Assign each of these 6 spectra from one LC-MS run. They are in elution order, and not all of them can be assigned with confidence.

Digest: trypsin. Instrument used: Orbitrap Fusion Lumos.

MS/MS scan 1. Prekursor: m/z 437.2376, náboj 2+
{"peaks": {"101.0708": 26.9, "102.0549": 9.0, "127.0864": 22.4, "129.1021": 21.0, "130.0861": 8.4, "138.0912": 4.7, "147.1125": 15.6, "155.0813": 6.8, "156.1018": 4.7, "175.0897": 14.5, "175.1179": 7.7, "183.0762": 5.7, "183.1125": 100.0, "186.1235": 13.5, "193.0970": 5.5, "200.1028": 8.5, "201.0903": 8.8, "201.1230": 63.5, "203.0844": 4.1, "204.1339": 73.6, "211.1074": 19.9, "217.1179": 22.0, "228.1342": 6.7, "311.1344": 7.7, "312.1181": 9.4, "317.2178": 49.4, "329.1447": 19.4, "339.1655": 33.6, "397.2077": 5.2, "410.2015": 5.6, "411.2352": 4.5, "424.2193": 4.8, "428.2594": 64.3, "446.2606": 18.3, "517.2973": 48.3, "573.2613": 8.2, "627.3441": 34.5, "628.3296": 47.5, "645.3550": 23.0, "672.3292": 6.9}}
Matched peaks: y1 +K 147.1125, y2 +G 204.1339, y3 +I 317.2178, y4 +E 446.2606, y5 +A 517.2973, y6 +Q 645.3550, y1-18 129.1021, y1-17 130.0861, y2-18 186.1235, y6-18 627.3441, y6-17 628.3296, b2-18 211.1074, b3-18 339.1655, b4-18 410.2015, a1 102.0549, a2 201.1230, QA internal 200.1028, VQ internal 228.1342, QAE-18 internal 311.1344, QAE internal 329.1447, imm Q 101.0708
Proposed peptide: EVQAEIGK - 99%
Formula: C37H64N10O14
Mass error: +0.3 ppm

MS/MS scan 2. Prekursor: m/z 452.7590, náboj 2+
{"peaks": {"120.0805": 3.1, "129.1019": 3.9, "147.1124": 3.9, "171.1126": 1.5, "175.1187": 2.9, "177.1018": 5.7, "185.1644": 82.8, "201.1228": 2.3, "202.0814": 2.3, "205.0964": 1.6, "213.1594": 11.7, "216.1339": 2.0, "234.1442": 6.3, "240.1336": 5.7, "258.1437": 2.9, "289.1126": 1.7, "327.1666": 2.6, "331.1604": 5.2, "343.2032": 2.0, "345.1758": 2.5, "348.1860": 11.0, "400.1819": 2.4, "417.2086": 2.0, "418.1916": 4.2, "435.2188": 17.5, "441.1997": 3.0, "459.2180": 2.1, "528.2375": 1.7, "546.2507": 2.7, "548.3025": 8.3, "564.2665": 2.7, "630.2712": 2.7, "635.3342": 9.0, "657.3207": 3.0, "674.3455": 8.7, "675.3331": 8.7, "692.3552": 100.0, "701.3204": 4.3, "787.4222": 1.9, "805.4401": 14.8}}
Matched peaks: y1 +K 147.1124, y2 +S 234.1442, y3 +N 348.1860, y4 +S 435.2188, y5 +L 548.3025, y6 +S 635.3342, y7 +G 692.3552, y8 +I 805.4401, b2 +VI 213.1594, y1-18 129.1019, y2-18 216.1339, y3-17 331.1604, y4-18 417.2086, y4-17 418.1916, y7-18 674.3455, y7-17 675.3331, y8-18 787.4222, a2 185.1644, IG internal 171.1126, SL internal 201.1228, SN internal 202.0814, IGS-18 internal 240.1336, IGS internal 258.1437, SNS internal 289.1126, GSLS internal 345.1758
Proposed peptide: VIGSLSNSK - 50%; alternatively VIGSISNSK - 50%
The I/L forms fit the peaks equally well.

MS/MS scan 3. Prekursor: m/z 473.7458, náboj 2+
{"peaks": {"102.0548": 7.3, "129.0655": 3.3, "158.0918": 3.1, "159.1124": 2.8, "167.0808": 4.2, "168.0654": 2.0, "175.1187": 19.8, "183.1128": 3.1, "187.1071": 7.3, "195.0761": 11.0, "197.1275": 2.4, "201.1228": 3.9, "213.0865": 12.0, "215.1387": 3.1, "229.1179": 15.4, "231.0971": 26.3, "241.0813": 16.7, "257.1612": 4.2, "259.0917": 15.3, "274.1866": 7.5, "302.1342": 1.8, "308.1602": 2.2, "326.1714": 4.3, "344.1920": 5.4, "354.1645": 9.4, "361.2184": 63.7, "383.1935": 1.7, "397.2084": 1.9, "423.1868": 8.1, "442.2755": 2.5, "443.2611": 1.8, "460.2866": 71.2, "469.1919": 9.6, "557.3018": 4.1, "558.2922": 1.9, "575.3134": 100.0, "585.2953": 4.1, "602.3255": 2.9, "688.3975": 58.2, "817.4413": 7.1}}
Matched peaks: y1 +R 175.1187, y2 +V 274.1866, y3 +S 361.2184, y4 +V 460.2866, y5 +D 575.3134, y6 +L 688.3975, y7 +E 817.4413, b2 +EE 259.0917, y1-17 158.0918, y2-17 257.1612, y3-17 344.1920, y4-18 442.2755, y4-17 443.2611, y5-18 557.3018, y5-17 558.2922, b2-18 241.0813, b3-18 354.1645, b4-18 469.1919, a1 102.0548, a2 231.0971, VS-28 internal 159.1124, VS internal 187.1071, LD-28 internal 201.1228, LD internal 229.1179, DVS internal 302.1342
Proposed peptide: EELDVSVR - 99%
Formula: C39H67N11O16
Mass error: +0.3 ppm

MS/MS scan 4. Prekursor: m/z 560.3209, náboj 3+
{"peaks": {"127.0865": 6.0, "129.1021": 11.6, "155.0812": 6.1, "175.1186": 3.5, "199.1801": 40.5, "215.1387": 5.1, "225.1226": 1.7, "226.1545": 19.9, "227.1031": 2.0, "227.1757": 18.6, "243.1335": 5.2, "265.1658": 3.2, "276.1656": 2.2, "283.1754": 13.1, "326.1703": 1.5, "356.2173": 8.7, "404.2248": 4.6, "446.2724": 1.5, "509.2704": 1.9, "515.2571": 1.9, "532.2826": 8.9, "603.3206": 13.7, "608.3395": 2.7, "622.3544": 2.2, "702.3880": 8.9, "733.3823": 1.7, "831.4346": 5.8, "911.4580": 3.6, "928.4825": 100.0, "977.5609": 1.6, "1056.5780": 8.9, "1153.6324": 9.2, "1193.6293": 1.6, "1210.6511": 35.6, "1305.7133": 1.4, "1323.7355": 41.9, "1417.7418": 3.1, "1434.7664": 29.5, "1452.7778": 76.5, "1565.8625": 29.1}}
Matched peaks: y1 +R 175.1186, y2 +T 276.1656, y3 +Q 404.2248, y4 +Q 532.2826, y5 +A 603.3206, y6 +V 702.3880, y7 +E 831.4346, y8 +P 928.4825, y9 +K 1056.5780, y10 +P 1153.6324, y11 +G 1210.6511, y12 +L 1323.7355, y13 +E 1452.7778, y14 +L 1565.8625, b2 +LL 227.1757, b3 +E 356.2173, b9 977.5609, y4-17 515.2571, y8-17 911.4580, y11-17 1193.6293, y12-18 1305.7133, y13-18 1434.7664, a2 199.1801, GP-28 internal 127.0865, GP internal 155.0812, LE-28 internal 215.1387, LE-18 internal 225.1226, PK internal 226.1545, PE internal 227.1031, LE internal 243.1335, GPK internal 283.1754, PEV internal 326.1703, PKPEVA internal 622.3544
Proposed peptide: LLELGPKPEVAQQTR - 99%
Formula: C74H127N21O23
Mass error: -0.3 ppm

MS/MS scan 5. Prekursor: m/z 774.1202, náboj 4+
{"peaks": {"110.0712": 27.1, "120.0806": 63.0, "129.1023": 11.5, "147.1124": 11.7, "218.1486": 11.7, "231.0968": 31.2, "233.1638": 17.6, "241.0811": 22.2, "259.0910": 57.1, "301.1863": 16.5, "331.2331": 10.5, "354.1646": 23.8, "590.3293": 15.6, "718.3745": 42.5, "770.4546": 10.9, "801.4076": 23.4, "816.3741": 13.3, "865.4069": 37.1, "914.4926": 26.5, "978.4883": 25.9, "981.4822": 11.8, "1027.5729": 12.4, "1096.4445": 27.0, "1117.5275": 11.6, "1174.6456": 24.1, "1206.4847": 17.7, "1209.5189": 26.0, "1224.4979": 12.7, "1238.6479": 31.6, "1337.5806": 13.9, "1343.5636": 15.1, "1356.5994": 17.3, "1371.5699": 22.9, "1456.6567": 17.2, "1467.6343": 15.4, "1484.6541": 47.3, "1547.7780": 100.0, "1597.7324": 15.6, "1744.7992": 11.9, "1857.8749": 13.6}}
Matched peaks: y1 +K 147.1124, y2 +A 218.1486, y3 +L 331.2331, y8 718.3745, y9 +M[Oxidation] 865.4069, y10 +I 978.4883, y12 +FI 1238.6479, b2 +EE 259.0910, y1-18 129.1023, y9-64 801.4076, y10-64 914.4926, y11-64 1027.5729, y12-64 1174.6456, b2-18 241.0811, b3-18 354.1646, a2 231.0968, imm H 110.0712, imm F 120.0806
Proposed peptide: EELFQGDAFHQSDTHIFIIM[Oxidation]GASGDLAK - 90%
Formula: C137H205N35O45S
Mass error: -1.1 ppm

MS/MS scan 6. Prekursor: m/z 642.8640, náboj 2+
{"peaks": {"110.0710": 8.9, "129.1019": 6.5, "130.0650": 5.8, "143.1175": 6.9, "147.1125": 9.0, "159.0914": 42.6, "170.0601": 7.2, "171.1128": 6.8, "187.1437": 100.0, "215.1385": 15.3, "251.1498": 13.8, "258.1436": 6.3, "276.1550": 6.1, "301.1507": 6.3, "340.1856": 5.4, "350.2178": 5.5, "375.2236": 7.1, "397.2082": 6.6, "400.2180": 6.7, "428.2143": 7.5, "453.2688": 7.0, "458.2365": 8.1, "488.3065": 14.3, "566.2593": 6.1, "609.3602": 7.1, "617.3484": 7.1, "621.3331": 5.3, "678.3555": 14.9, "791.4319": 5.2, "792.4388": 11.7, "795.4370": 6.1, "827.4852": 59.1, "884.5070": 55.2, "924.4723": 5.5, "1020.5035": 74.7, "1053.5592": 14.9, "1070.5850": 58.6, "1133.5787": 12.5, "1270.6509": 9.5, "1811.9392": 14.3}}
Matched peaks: y1 +K 147.1125, y2 +E 276.1550, y3 +V 375.2236, y4 +L 488.3065, y5 +E 617.3484, y7 +PL 827.4852, y8 +G 884.5070, y9 +W 1070.5850, b2 +TI 215.1385, b4 +WG 458.2365, y1-18 129.1019, y2-18 258.1436, y9-17 1053.5592, a2 187.1437, PLE internal 340.1856, GPLE internal 397.2082, PLEL internal 453.2688, imm W 159.0914
Proposed peptide: TIWGPLELVEK - 99%
Formula: C61H97N13O17
Mass error: +0.7 ppm